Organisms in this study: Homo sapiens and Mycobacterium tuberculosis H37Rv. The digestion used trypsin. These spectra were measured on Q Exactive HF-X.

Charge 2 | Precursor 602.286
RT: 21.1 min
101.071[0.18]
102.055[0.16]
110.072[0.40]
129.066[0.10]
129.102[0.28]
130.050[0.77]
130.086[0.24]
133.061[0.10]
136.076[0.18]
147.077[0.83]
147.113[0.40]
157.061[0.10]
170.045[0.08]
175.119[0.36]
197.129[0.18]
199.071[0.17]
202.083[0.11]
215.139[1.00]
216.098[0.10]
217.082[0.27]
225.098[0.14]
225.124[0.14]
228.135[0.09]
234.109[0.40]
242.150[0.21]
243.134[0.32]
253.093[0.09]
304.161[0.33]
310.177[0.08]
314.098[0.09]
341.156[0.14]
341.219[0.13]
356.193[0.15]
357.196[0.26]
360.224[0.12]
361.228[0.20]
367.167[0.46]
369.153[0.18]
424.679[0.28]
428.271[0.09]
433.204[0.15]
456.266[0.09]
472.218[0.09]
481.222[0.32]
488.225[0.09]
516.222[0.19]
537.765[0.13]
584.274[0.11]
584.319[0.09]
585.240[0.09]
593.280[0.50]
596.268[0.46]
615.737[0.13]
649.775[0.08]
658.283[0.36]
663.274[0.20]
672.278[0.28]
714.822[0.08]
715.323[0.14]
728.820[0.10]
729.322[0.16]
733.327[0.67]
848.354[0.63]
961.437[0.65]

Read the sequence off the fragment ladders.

Precursor record: m/z 602.286 | charge 2+ | neutral mass 1202.557 Da.

y ions read from the C-terminal end; the starting point is water plus a proton (19.018):
y1 175.119: +156.101 = R
y2 304.161: +129.042 = E
y3 433.204: +129.043 = E
y4 596.268: +163.064 = Y
y5 733.327: +137.059 = H
y6 848.354: +115.027 = D
y7 961.437: +113.083 = L/I
Between the last y ion and the whole peptide (MH+): 242.13 = tentatively E + L/I, or K + N, order unknown

That gives <242.13>LDHYEER; these steps do not settle the rest. L is written for L/I.

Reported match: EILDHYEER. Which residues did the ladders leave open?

Gap 242.13 -> EI (242.127)
The whole peptide comes to 1202.557 Da, against 1202.557 measured.

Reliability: 99%
Peak identities: a(2) 215.139 | y(5) 733.327 | y(7) 961.437 | y(6) 848.354 | precursor-H2O 2+ 593.280 | y(5) 2+ 367.167 | y(4) 596.268 | imm. H 110.072 | y(1) 175.119 | y(2) 304.161 | y(7) 2+ 481.222 | b(2) 243.134 | y(6) 2+ 424.679 | imm. Y 136.076 | a(1) 102.055 | y(3) 433.204 | b(2)-H2O 225.124 | internal-DH-CO 225.098 | y(5)-H2O 715.323 | y(8) 2+ 537.765 | internal-DH 253.093 | y(7)-H2O 2+ 472.218